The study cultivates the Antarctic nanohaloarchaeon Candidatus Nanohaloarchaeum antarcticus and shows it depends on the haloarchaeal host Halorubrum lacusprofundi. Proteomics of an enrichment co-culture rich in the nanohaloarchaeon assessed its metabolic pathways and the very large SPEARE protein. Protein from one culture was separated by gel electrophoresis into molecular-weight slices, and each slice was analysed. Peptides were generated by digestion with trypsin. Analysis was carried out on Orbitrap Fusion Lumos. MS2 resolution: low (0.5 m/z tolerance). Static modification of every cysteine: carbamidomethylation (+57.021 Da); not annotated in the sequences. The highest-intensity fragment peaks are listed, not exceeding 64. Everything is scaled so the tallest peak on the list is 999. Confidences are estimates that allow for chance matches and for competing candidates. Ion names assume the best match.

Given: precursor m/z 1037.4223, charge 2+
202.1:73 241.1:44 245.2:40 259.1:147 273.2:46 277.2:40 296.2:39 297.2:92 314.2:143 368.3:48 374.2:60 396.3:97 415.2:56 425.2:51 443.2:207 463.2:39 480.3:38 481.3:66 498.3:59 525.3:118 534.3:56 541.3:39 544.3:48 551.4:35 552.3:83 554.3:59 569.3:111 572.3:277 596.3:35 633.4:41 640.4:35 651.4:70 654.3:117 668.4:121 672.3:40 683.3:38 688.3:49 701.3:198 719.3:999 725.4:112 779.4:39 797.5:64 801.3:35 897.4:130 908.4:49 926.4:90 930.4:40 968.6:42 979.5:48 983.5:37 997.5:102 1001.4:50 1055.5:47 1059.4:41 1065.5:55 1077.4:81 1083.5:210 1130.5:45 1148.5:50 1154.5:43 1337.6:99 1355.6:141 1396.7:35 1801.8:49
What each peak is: 277.2 -> y(2) | 719.3 -> y(6) | 1077.4 -> y(10) | 1148.5 -> y(11) | 1801.8 -> y(18) | 202.1 -> b(2) | 273.2 -> b(3) | 498.3 -> b(6) | 569.3 -> b(7) | 668.4 -> b(8) | 797.5 -> b(9) | 926.4 -> b(10) | 997.5 -> b(11) | 1355.6 -> b(15) | 259.1 -> y(2)-H2O | 701.3 -> y(6)-H2O | 1059.4 -> y(10)-H2O | 1130.5 -> y(11)-H2O | 480.3 -> b(6)-H2O | 481.3 -> b(6)-NH3 | 551.4 -> b(7)-H2O | 552.3 -> b(7)-NH3 | 651.4 -> b(8)-NH3 | 779.4 -> b(9)-H2O | 908.4 -> b(10)-H2O | 979.5 -> b(11)-H2O | 1337.6 -> b(15)-H2O | 245.2 -> a(3) | 541.3 -> a(7) | 640.4 -> a(8)
Matches:
- SNAPGAAVEEAGDGEPTDEEE: 99%
Chemical formula: C82H124N22O41
Precursor error: +0.3 ppm
Share of listed intensity explained: 54%